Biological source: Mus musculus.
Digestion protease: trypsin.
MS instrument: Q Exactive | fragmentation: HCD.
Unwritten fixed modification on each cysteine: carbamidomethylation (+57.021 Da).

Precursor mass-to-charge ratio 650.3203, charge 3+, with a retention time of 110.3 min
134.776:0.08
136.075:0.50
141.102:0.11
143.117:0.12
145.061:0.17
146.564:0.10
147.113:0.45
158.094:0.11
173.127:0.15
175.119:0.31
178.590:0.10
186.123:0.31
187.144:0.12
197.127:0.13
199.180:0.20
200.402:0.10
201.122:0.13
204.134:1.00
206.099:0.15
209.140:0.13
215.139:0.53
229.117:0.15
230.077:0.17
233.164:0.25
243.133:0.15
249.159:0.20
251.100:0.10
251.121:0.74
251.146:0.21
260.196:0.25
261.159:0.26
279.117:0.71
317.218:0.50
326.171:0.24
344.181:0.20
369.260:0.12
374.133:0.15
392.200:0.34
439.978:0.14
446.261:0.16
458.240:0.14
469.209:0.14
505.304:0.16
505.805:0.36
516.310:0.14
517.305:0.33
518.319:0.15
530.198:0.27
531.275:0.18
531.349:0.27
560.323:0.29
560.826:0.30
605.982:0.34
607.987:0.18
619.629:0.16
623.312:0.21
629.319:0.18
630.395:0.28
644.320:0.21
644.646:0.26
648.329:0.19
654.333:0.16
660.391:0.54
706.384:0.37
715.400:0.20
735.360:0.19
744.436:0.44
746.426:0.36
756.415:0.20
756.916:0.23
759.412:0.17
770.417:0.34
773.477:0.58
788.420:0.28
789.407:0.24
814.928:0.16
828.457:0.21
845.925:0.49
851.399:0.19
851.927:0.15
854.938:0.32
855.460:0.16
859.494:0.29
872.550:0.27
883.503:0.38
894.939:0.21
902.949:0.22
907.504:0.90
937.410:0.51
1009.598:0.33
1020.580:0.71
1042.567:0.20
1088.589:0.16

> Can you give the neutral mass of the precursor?
Using (m/z − 1.00728) × 3, the mass is 1947.939 Da.

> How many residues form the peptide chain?
It has 17 residues.

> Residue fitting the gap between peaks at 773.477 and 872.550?
The interval measures 99.073 and matches valine (V), residue mass 99.068.

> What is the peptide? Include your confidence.
GSNDM[Oxidation]QYQHVIETLIGK
Certainty: high, 99%
Not ruled out: none

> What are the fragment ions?
y2 at 204.134; y7 at 773.477; y6 at 660.391; y3 at 317.218; Y immonium at 136.075; y14^2 at 845.925; y1 at 147.113; y12-NH3^2 at 706.384; y9 at 1009.598; y2-H2O at 186.123; y10-NH3^2 at 560.826; y13^2 at 788.420; b9-H2O^2 at 530.198; y8 at 872.550; y5 at 531.349; prec-NH3^3 at 644.646; int. IET-H2O at 326.171; y13-CH4SO^2 isotope at 756.916; y15^2 at 902.949; prec-H2O^3 at 644.320; int. IET at 344.181; y13-CH4SO^2 at 756.415; b2 at 145.061; y9^2 at 505.304; b4 at 374.133

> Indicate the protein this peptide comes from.
T-complex protein 1 subunit epsilon (Cct5, P80316), residues 497 to 513.

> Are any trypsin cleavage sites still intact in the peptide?
None.